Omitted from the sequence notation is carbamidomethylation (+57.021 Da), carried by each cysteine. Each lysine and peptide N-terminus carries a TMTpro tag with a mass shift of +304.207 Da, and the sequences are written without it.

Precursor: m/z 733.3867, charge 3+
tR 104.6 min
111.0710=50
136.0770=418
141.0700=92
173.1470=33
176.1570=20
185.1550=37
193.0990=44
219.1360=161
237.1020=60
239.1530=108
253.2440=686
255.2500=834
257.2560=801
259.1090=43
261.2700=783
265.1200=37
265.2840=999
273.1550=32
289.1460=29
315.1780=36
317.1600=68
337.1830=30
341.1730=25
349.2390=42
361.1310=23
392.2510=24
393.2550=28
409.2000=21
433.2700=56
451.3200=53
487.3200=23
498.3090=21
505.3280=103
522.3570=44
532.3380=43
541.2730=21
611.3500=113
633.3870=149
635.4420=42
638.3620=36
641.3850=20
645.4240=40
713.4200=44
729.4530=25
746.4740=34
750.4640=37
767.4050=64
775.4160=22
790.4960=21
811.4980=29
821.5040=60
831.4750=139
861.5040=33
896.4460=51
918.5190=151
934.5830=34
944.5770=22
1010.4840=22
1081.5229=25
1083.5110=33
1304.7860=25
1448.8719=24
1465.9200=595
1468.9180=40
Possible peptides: {"SLQLDGYGTGAGYCK": 0.90}
Explained intensity: 14% | Cleavages seen: 8 of 14 | Protein's organism: Cricetulus griseus | Stretches of unproven order: Y7-Y13
Fragment ions: 136.0770 immonium Y | 392.2510 b1+ | 451.3200 y1+ | 487.3200 b2-H2O+ | 505.3280 b2+ | 611.3500 y2+ | 633.3870 b3+ | 729.4530 b4-NH3+ | 746.4740 b4+ | 861.5040 b5+ | 918.5190 b6+
Likely co-fragmented peptide: QVLADIAK (2+), giving 522.3570 y2+ | 532.3380 b2+ | 635.4420 y3+ | 645.4240 b3+ | 750.4640 y4+ | 821.5040 y5+ | 934.5830 y6+ | 944.5770 b6+

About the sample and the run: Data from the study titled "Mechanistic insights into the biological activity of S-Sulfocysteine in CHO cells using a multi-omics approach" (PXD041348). Derived from Cricetulus griseus. Experimental condition: run type: fraction series; strain: CHO-K1 GS; material: cells; extract: tryptic peptides, high pH reversed-phase fraction; fraction: fraction 3. Digest: trypsin. Mass spectrometer used: timsTOF Pro.